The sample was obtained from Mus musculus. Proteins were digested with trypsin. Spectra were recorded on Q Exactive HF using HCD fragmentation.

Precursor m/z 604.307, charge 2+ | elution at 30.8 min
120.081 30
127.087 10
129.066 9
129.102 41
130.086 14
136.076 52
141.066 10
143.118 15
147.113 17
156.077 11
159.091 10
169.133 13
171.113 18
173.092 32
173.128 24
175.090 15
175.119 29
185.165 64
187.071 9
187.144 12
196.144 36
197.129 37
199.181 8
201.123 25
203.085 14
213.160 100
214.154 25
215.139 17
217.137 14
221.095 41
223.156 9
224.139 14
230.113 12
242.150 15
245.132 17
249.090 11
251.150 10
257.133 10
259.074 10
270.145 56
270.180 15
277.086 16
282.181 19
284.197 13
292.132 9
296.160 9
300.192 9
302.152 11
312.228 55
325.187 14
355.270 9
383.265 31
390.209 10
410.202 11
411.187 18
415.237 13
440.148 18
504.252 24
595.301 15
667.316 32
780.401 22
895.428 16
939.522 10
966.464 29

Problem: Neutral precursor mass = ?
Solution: Neutral mass = 2 × (m/z − 1.00728) = 1206.599 Da.

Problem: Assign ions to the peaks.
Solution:
175.12 y1 +R
390.21 y4 +ASG
504.25 y5 +N
667.32 y6 +Y
780.40 y7 +L
895.43 y8 +D
966.46 y9 +A
242.15 b2 +QL
224.14 b2-H2O
296.16 b3-NH3
410.20 b4-H2O
411.19 b4-NH3
214.15 a2
595.30 precursor-H2O^2
136.08 imm. Y

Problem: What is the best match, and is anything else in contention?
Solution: QLADLYNASGR (99%)